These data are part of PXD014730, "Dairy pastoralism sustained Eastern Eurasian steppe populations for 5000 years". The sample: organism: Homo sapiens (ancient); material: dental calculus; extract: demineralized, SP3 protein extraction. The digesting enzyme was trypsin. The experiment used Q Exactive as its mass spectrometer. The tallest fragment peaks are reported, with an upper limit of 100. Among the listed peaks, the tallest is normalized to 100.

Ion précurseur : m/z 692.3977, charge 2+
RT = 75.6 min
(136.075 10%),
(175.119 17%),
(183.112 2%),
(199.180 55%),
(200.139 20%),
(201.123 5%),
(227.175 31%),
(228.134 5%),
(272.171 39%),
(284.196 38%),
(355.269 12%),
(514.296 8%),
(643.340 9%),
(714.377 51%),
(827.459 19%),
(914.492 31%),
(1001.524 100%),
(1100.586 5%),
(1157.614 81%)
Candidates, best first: {"LLGVSSLAELEPR": "moderate", "LLGVSSIAELEPR": "very weak"}
Neutral mass: 1382.781 Da
Ion assignments for the leading candidate: y1 (175.119); y2 (272.171); y4 (514.296); y5 (643.340); y6 (714.377); y7 (827.459); y8 (914.492); y9 (1001.524); y10 (1100.586); y11 (1157.614); b2 (227.175); b3 (284.196); a2 (199.180); internal-SL-H2O (183.112); internal-SL (201.123)